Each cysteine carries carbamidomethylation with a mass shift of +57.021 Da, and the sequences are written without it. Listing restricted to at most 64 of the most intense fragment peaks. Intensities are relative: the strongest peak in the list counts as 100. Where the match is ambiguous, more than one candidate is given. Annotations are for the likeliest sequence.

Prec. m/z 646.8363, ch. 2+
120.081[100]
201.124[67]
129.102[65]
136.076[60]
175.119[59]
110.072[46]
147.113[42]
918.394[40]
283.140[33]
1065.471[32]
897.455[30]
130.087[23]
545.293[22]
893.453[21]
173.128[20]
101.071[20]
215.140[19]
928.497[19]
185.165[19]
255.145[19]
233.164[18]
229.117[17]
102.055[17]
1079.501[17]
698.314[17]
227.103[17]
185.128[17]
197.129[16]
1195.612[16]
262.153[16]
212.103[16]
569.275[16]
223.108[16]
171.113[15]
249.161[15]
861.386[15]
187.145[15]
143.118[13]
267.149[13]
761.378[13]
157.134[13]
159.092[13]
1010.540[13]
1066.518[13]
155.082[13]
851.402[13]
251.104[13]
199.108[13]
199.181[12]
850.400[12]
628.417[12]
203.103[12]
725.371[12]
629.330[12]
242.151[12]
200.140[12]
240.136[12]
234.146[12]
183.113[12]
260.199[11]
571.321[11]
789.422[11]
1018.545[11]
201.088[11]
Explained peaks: 147.113: y1, 234.146: y2, 725.371: y6, 897.455: y8, 1010.540: y9, 1195.612: y12, 155.082: b2, 212.103: b3, 283.140: b4, 129.102: y1-H2O, 130.087: y1-NH3, 255.145: a4, 242.151: GAI internal, 120.081: F immonium
Best candidate: PGGAITAACFLSK, 0.99
Modified residues: only the fixed ones
Calculated monoisotopic mass: 1291.6595 Da
Precursor mass error: -1.1 ppm
Bonds covered: 8 of 12
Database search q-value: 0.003
Protein: Cytosol aminopeptidase (pepA, P0C6E1)
Precursor neutral mass: 1291.658 Da
Order not fixed by the main ion series: T6-A7, A8-L11

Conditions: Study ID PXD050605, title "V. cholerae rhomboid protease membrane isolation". The sample originates from Vibrio cholerae O1 biovar El Tor str. N16961. Recorded for this sample: strain: N16961; material: membrane fraction; fraction: gel band 10. Enzymatic digestion was performed using trypsin. Acquired on Orbitrap Fusion Lumos.